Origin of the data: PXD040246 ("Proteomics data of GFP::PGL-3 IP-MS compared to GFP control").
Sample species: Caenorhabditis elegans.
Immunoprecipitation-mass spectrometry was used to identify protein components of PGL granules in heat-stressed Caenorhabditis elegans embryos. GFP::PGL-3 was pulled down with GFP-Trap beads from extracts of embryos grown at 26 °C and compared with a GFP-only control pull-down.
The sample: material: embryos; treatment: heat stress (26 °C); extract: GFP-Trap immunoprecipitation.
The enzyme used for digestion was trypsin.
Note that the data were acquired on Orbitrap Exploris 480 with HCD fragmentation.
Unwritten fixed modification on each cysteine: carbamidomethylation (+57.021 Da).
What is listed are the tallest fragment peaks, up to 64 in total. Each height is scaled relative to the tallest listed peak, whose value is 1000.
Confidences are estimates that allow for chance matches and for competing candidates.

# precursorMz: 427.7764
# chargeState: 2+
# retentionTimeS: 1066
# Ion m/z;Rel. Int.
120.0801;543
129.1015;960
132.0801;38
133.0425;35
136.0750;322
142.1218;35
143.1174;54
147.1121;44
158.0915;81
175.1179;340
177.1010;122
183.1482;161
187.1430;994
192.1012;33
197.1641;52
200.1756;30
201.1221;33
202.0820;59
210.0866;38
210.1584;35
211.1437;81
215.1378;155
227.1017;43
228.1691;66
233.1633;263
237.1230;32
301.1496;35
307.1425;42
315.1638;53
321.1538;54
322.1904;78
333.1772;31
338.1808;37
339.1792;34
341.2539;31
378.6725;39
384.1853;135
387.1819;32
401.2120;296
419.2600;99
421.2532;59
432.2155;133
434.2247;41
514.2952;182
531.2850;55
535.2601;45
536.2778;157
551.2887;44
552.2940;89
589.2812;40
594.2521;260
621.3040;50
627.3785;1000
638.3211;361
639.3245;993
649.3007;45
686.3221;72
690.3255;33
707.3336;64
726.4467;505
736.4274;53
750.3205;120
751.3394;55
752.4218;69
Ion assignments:
175.1179: y1
401.2120: y3
514.2952: y4
627.3785: y5
726.4467: y6
228.1691: b2
341.2539: b3
158.0915: y1-NH3
384.1853: y3-NH3
210.1584: b2-H2O
211.1437: b2-NH3
200.1756: a2
419.2600: parent-NH3++
Call: KVLIPER - high
PTMs: none
Intensity explained: 28%
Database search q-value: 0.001
Species: Caenorhabditis elegans
Order not fixed by the main ion series: P5-E6